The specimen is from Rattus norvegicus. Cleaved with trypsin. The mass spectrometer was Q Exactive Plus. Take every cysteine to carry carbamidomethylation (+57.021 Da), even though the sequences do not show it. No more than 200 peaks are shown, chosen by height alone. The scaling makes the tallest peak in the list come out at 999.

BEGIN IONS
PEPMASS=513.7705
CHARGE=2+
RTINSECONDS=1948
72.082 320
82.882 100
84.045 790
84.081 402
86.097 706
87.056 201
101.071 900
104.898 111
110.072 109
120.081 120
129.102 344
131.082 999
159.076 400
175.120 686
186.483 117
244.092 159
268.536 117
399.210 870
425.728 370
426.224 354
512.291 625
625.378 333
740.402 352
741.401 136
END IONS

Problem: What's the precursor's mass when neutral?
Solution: Using (m/z − 1.00728) × 2, the mass is 1025.526 Da.

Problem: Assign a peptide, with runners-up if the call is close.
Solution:
1. SAQDLLSHR | very strong, 99%

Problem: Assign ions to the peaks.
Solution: Q-17 immonium 84.045 | L/I immonium 86.097 | Q immonium 101.071 | H immonium 110.072 | a2 131.082 | b2 159.076 | y1 175.120 | int QD 244.092 | y3 399.210 | y7-18^2+ 425.728 | y7-17^2+ 426.224 | y5 625.378 | y6 740.402 | y6 M+1 741.401

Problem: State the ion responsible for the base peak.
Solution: At m/z 131.082 the ion is a2, which denotes the first 2 residues (SA), charge 1+, minus CO.